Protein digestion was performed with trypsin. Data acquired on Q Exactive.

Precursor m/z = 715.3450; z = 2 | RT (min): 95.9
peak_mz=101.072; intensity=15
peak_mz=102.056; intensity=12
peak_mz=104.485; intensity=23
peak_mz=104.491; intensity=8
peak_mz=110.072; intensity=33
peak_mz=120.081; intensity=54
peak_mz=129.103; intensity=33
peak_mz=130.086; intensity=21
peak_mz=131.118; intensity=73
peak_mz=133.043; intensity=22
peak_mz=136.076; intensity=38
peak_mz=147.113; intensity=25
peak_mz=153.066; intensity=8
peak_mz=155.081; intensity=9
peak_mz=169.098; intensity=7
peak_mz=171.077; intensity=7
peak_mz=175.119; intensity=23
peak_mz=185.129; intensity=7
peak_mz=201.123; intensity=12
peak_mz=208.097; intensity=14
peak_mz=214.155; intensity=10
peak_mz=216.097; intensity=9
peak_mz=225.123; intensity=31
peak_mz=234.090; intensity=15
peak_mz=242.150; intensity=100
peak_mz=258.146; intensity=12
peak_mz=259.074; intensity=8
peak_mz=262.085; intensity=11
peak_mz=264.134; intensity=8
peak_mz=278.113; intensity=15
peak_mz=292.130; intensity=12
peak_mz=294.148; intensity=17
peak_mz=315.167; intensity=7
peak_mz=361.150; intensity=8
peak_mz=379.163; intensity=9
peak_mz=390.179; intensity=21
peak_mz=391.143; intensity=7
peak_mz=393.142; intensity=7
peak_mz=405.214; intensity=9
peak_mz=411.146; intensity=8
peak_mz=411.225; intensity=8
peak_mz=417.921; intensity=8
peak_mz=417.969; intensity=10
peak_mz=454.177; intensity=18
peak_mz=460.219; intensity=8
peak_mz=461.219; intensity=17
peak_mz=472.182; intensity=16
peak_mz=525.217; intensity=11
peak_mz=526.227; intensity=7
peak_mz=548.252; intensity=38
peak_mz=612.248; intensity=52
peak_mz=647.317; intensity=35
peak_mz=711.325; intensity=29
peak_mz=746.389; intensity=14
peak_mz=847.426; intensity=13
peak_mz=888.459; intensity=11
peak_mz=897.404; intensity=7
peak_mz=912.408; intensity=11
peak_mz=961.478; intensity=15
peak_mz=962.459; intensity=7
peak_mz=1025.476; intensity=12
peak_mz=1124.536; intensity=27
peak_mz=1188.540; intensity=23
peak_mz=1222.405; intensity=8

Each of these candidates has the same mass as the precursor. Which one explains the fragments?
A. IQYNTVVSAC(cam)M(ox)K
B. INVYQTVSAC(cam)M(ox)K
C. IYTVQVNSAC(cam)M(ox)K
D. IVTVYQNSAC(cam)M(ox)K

A, sequence IQYNTVVSAC(cam)M(ox)K. A count of matched b and y ions gives 9 for A, 6 for B, 5 for C and 5 for D.

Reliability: 0.99
Labelled peaks:
| m/z | ion |
|---|---|
| 101.07 | Imm-Q |
| 129.10 | y1-H2O |
| 130.09 | y1-NH3 |
| 133.04 | Imm-C(cam) |
| 136.08 | Imm-Y |
| 147.11 | y1 |
| 214.16 | a2 |
| 225.12 | b2-NH3 |
| 242.15 | b2 |
| 258.15 | int. VSA |
| 294.15 | y2 |
| 315.17 | int. NTV |
| 361.15 | int. YNT-H2O |
| 379.16 | int. YNT |
| 390.18 | y3-CH4SO |
| 405.21 | b3 |
| 454.18 | y3 |
| 461.22 | y4-CH4SO |
| 525.22 | y4 |
| 548.25 | y5-CH4SO |
| 612.25 | y5 |
| 647.32 | y6-CH4SO |
| 746.39 | y7-CH4SO |
| 961.48 | y9-CH4SO |
| 1025.48 | y9 |
| 1124.54 | y10-CH4SO |
| 1188.54 | y10 |